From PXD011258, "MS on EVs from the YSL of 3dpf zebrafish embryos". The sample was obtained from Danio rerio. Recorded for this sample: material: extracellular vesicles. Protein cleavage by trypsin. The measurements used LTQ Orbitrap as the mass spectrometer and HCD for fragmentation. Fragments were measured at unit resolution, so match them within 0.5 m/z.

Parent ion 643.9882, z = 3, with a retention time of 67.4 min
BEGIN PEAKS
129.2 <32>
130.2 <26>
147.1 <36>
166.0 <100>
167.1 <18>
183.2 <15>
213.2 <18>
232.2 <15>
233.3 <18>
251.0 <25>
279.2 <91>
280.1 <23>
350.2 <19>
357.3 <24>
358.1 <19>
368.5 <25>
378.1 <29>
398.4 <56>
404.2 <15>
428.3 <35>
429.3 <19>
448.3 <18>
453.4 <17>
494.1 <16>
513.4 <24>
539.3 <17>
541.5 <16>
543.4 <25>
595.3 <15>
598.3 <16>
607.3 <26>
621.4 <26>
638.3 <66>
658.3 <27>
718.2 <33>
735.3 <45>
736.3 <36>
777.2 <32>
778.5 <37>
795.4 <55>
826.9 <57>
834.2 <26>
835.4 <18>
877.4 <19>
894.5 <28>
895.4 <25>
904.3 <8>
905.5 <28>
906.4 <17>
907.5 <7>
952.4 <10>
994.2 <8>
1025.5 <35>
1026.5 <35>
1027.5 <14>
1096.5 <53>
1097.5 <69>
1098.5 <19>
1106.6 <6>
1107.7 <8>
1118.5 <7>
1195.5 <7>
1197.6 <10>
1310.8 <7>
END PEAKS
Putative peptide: (fo)-HLVENNVAMVHDDAPLK (75%)
Interpreted peaks: {"129.2": "y1-18", "147.1": "y1", "166.0": "b1", "251.0": "a2", "279.2": "b2", "350.2": "a3", "357.3": "y3", "368.5": "b6(2+)", "378.1": "b3", "398.4": "y7(2+)", "428.3": "y4", "453.4": "b8(2+)", "513.4": "y9(2+)", "543.4": "y5", "595.3": "b16(3+)", "598.3": "y11(2+)", "621.4": "b5", "638.3": "precursor-18(3+)", "658.3": "y6", "735.3": "b6", "777.2": "y14(2+)", "795.4": "y7", "834.2": "b7", "894.5": "y8", "905.5": "b8", "906.4": "b8 13C", "1025.5": "y9", "1096.5": "y10", "1118.5": "b10-17", "1195.5": "y11"}